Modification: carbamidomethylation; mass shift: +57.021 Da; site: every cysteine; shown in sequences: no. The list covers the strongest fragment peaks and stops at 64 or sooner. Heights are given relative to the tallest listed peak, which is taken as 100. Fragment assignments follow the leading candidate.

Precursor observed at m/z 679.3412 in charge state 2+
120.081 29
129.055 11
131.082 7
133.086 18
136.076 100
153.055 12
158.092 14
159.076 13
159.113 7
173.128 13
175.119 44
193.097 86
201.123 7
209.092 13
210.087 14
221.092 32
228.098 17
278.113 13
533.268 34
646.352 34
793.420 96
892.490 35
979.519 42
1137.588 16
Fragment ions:
- 175.119: y1+ +R
- 533.268: y4+ +TQE
- 646.352: y5+ +I
- 793.420: y6+ +F
- 892.490: y7+ +V
- 979.519: y8+ +S
- 1137.588: y10+ +GT
- 221.092: b2+ +GY
- 278.113: b3+ +G
- 158.092: y1-NH3+
- 193.097: a2+
- 131.082: GT-CO internal
- 159.076: GT internal
- 120.081: immonium F
- 136.076: immonium Y
Peptide candidates:
1. GYGTSVFITQER (99%)
Formula: C60H92N16O20
Share of listed intensity explained: 84%
Bond coverage: 8 of 11
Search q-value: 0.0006
Precursor neutral mass: 1356.668 Da
Residues whose order the peaks leave open: G1-Y2, T9-E11

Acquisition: The sample originates from Rattus norvegicus. The peptides result from digestion with trypsin.